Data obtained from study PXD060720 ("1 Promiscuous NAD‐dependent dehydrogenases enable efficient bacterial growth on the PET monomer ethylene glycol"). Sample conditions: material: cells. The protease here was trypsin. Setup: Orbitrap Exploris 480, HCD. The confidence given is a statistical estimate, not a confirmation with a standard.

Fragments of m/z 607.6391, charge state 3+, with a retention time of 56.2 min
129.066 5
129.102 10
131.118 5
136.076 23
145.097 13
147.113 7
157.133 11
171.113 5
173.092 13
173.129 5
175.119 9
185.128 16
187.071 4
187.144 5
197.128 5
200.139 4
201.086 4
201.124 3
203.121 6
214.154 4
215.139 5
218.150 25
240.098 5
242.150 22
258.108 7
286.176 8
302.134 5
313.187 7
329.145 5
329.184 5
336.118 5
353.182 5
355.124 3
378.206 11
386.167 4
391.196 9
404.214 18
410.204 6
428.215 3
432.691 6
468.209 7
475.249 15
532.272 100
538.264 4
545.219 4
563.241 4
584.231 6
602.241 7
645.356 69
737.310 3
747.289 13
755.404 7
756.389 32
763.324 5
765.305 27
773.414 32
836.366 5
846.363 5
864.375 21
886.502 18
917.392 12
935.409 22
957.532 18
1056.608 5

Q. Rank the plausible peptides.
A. TAEQDGYVALQLGAGEAK
Certainty: very strong, 99%

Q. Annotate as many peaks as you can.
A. internal GA (129.066) | y1-H2O (129.102) | Imm-Y (136.076) | a2 (145.097) | y1 (147.113) | internal AL-CO (157.133) | internal VA (171.113) | b2 (173.092) | internal AL (185.128) | internal GE (187.071) | y2-H2O (200.139) | internal AE (201.086) | y2-NH3 (201.124) | internal LQ-CO (214.154) | y2 (218.150) | internal EQ-H2O (240.098) | internal LQ (242.150) | internal EQ (258.108) | b3 (302.134) | internal ALQ (313.187) | internal AEQ (329.145) | y3-H2O (329.184) | internal DGY (336.118) | y8-H2O++ (378.206) | internal GYVA (391.196) | y4 (404.214) | y5 (475.249) | y6 (532.272) | b5 (545.219) | b6-H2O (584.231) | b6 (602.241) | y7 (645.356) | a7 (737.310) | b7-H2O (747.289) | y8-H2O (755.404) | y8-NH3 (756.389) | b7 (765.305) | y8 (773.414) | b8-H2O (846.363) | b8 (864.375) | y9 (886.502) | b9-H2O (917.392) | b9 (935.409) | y10 (957.532) | y11 (1056.608)

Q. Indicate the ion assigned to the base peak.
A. The signal at m/z 532.272 is annotated y6: the last 6 residues (GAGEAK), charge 1+.

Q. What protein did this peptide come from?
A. Large ribosomal subunit protein uL3 (rplC, A1B027), residues 41 to 58.

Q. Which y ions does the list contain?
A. y1, y2, y4, y5, y6, y7, y8, y9, y10 and y11.

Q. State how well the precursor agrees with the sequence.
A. Expected m/z 607.6390; deviation +0.1 ppm.